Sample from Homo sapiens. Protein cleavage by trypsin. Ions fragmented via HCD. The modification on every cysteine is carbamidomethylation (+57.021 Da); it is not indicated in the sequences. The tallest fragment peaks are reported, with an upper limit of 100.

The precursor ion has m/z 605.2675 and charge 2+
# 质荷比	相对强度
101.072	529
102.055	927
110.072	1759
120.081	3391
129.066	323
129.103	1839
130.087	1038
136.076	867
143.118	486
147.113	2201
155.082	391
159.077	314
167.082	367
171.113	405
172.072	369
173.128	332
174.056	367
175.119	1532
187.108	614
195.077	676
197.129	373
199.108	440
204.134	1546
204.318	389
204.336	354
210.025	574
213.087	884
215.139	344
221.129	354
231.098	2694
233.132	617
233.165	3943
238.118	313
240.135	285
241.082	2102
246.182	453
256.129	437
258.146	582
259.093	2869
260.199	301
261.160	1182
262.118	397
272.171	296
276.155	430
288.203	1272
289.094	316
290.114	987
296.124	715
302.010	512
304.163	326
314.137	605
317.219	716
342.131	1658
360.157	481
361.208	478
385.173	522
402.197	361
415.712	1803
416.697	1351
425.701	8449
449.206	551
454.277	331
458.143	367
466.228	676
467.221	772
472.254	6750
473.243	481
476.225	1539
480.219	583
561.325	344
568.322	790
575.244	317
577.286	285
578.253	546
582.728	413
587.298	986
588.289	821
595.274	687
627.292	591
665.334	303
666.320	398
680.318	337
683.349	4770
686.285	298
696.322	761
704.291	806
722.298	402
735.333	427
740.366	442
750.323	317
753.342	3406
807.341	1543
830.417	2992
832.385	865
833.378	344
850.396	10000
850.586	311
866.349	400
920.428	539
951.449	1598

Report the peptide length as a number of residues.
10 residues long.

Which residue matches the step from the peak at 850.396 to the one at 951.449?
With a residue mass of 101.048, threonine (T) matches the gap of 101.053.

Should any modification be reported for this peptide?
Yes, record oxidation to kynurenine on W8.

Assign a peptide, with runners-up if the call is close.
- EETPGTEW[+3.9949]EK	very likely, 90%

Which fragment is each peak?
102.06 a1; 129.10 y1-H2O; 130.09 y1-NH3; 147.11 y1; 155.08 int PG; 159.08 int GT; 171.11 int TP-CO; 199.11 int TP; 231.10 a2; 238.12 int TPG-H2O; 241.08 b2-H2O; 256.13 int TPG; 258.15 y2-H2O; 259.09 b2; 276.16 y2; 342.13 b3-H2O; 385.17 int ETPG; 416.70 y7-H2O^2+; 425.70 y7^2+; 449.21 y3-NH3; 466.23 y3; 467.22 y8-H2O^2+; 476.23 y8^2+; 575.24 int PGTEW[+3.9949]; 595.27 y4; 696.32 y5; 704.29 int PGTEW[+3.9949]E; 735.33 y6-H2O; 753.34 y6; 832.39 y7-H2O; 850.40 y7; 951.45 y8

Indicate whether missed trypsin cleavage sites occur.
It has none.